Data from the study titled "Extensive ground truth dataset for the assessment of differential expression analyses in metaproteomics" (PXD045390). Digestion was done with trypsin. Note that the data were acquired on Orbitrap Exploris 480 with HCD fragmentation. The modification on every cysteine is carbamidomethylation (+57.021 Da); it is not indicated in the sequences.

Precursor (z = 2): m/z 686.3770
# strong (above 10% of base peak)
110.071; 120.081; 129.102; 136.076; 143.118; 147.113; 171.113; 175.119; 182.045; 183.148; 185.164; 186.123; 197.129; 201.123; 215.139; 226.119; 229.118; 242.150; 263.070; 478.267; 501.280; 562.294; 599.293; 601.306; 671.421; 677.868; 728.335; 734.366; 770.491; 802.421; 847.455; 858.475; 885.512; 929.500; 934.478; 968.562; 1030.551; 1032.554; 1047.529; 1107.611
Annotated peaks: y1-18 129.102; y1 147.113; a2 201.123; b2 229.118; p-17^2 677.868; y8 858.475; y9 929.500; y10 1030.551
Putative peptide: LDLTANNLADALK
Match confidence: tentative, 45%
Alternative assignments: IDLTANNLADALK, tentative, 45%
Leucine and isoleucine cannot be told apart here.
Precursor neutral mass: 1370.739 Da